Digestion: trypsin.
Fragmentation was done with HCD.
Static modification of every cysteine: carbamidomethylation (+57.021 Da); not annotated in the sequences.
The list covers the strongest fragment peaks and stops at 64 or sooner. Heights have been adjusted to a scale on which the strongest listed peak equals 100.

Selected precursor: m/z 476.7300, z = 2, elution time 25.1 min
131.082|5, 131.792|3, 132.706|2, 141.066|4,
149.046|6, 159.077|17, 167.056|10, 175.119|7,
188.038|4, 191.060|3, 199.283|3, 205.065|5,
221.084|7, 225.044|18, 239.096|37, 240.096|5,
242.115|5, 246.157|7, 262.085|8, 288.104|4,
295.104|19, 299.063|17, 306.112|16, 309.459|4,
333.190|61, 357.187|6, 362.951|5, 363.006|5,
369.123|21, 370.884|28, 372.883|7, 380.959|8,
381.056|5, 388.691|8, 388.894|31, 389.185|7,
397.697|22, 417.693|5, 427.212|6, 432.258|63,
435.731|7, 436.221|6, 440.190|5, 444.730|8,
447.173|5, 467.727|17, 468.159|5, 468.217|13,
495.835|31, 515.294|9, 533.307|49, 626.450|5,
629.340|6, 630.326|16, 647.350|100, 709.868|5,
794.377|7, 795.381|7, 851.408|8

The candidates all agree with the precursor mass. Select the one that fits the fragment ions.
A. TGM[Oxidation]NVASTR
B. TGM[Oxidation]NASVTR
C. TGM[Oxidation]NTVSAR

Candidate C. How many b and y ions does each candidate match? 8 for A, 8 for B and 10 for C.

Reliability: 0.99
Assignments: 131.082 = a2 | 141.066 = b2-H2O | 159.077 = b2 | 175.119 = y1 | 205.065 = internal-GM[Oxidation] | 242.115 = b3-CH4SO | 246.157 = y2 | 262.085 = internal-M[Oxidation]N | 288.104 = b3-H2O | 306.112 = b3 | 333.190 = y3 | 388.691 = y7-H2O²⁺ | 389.185 = y7-NH3²⁺ | 397.697 = y7²⁺ | 417.693 = y8-NH3²⁺ | 432.258 = y4 | 444.730 = prec-CH4SO²⁺ | 467.727 = prec-H2O²⁺ | 468.217 = prec-NH3²⁺ | 515.294 = y5-H2O | 533.307 = y5 | 629.340 = y6-H2O | 630.326 = y6-NH3 | 647.350 = y6 | 851.408 = y8